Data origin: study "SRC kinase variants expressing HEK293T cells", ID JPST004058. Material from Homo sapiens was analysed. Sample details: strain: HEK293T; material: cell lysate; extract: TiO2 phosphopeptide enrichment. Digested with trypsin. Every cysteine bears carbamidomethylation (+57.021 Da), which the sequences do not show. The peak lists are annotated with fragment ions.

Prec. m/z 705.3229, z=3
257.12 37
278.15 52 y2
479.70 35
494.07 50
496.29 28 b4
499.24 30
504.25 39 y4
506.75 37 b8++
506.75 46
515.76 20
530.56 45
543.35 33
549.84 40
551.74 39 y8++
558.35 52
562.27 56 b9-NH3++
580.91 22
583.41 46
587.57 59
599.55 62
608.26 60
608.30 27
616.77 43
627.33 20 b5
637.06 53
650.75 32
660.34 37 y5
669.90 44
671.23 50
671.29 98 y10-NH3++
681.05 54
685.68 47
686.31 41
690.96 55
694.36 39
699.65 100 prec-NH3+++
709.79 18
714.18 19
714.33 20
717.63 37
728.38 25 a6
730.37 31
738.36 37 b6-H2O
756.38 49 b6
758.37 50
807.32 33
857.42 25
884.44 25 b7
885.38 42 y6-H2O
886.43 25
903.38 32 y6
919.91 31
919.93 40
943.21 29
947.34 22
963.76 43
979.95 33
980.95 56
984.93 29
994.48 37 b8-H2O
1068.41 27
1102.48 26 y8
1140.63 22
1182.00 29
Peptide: RPLEMEQQQAY[Phospho]RPEMK, confident
Molecular formula: C86H141N26O30PS2
Monoisotopic mass: 2112.9486 Da
Protein's organism: Homo sapiens
Residues whose order the peaks leave open: R1-E4, Q9-A10, P13-E14, M15-K16